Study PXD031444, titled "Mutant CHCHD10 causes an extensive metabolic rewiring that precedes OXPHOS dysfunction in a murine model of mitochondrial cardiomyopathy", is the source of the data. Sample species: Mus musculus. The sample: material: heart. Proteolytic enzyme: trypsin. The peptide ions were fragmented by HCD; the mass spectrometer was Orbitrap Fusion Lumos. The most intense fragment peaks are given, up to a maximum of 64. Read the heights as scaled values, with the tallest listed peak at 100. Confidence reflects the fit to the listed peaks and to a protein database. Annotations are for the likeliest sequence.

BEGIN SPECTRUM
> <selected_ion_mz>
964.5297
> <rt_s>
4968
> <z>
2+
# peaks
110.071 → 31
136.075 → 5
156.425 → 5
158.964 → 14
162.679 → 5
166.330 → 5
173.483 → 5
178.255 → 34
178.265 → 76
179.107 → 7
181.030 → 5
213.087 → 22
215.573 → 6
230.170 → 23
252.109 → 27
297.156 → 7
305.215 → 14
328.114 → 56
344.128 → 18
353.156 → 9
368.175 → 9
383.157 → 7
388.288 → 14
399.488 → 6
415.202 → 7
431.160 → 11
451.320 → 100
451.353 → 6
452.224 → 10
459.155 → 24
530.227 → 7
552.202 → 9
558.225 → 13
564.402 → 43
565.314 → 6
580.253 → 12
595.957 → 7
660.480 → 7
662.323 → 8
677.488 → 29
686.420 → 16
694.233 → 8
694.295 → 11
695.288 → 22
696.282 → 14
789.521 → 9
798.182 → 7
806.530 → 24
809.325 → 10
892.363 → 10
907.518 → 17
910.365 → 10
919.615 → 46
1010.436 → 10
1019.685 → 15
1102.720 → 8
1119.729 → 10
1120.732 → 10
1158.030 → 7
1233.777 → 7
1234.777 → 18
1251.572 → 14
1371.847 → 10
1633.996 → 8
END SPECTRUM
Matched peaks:
451.320: y1 +K(tmtpro)
564.402: y2 +I
677.488: y3 +L
806.530: y4 +E
919.615: y5 +L
1119.729: y7 +TV
1233.777: y8 +N
213.087: b2 +DP
328.114: b3 +D
459.155: b4 +M
558.225: b5 +V
695.288: b6 +H
809.325: b7 +N
910.365: b8 +T
1251.572: b11 +VLE
892.363: b8-H2O
431.160: a4
530.227: a5
252.109: int HN
344.128: int PDM
353.156: int HNT
368.175: int MVH
452.224: int VHNT
580.253: int PDMVH
694.295: int PDMVHN
110.071: imm H
305.215: whole tag
1120.732: y7 M+1
Hits:
* DPDMVHNTVLELIK(tmtpro)	0.99
Modifications: a TMTpro tag on K14 | Elemental formula: C79[13C]7H143N19[15N]2O26S | Calculated monoisotopic mass: 1927.0409 Da | Precursor error: +2.0 ppm | Intensity explained: 59% | Bond coverage: 12 of 13 | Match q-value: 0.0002 | Observed mass: 1927.045 Da | Stretches of unproven order: D1-P2